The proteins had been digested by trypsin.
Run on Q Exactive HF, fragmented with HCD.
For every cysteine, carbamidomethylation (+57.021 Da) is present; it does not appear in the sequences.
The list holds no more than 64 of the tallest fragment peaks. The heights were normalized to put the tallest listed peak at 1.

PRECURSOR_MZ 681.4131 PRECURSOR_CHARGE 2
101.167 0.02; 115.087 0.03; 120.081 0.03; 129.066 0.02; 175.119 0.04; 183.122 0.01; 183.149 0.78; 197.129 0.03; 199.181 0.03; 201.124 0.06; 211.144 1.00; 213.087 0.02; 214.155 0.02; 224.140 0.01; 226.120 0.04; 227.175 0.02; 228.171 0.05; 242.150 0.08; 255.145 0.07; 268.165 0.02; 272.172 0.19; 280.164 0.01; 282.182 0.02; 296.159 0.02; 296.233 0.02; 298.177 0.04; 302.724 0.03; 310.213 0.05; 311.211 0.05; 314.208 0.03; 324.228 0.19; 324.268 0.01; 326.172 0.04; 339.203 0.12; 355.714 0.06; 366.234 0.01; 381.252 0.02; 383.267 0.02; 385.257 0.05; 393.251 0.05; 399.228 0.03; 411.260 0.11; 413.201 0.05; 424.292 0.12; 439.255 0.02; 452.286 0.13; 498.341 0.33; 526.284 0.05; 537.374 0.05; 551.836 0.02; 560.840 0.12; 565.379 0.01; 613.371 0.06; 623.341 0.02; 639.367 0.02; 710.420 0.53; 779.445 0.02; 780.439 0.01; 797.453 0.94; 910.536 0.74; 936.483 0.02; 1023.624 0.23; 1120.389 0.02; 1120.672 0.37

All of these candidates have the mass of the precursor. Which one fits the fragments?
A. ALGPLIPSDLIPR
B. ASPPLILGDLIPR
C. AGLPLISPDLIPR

Which one? C, AGLPLISPDLIPR.

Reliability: firm
Interpreted peaks:
mz,ion
129.066,b2
175.119,y1
183.149,int LP-28
199.181,int LI-28
201.124,int IS
211.144,int LP
213.087,int PD
214.155,a3
224.140,b3-18
227.175,int LI
242.150,b3
255.145,y2-17
268.165,int GLP
272.172,y2
280.164,int ISP-18
298.177,int ISP
311.211,a4
314.208,int LIS
324.228,int LPL
326.172,int PDL
339.203,b4
355.714,y6^2
381.252,int GLPL
385.257,y3
399.228,y7^2
411.260,int PLIS
413.201,int ISPD
424.292,a5
439.255,int PDLI
452.286,b5
498.341,y4
551.836,y10-18^2
560.840,y10^2
613.371,y5
623.341,int PLISPD
710.420,y6
779.445,y7-18
797.453,y7
910.536,y8
1023.624,y9
1120.672,y10